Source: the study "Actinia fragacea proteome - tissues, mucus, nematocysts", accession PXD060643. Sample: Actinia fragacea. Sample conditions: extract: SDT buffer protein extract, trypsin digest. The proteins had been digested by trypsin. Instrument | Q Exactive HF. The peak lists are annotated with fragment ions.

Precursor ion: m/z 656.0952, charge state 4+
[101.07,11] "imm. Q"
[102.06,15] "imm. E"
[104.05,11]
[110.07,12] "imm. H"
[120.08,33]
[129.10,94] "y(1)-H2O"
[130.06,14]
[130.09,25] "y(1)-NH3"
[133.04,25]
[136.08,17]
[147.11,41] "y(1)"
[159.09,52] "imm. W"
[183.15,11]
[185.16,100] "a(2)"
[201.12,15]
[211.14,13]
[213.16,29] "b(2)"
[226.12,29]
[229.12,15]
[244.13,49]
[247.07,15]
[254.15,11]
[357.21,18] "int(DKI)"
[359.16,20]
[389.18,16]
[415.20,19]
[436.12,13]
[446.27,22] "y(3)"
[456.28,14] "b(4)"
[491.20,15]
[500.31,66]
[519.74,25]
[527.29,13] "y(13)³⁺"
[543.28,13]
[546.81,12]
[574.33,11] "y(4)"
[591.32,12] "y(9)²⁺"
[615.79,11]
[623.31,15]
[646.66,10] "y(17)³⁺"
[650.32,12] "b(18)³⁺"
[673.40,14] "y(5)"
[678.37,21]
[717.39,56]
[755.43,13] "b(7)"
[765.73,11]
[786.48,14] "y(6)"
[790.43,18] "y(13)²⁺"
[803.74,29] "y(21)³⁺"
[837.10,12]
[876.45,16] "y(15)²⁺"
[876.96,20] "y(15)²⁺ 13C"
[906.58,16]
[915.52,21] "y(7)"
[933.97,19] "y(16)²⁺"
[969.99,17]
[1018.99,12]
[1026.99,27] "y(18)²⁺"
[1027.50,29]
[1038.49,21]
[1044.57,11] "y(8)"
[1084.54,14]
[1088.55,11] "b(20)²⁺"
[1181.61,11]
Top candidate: LVDKIDAN[Deamidated]GDGKVNHEELVQWIK, 0.95
Mods: deamidation on N8 | Calculated mass: 2620.3497 Da | Bond coverage: 15 of 22 | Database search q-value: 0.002 | Protein: Reticulocalbin-3 (LOC116296008, A0A6P8HWS6) | Protein positions: 79-101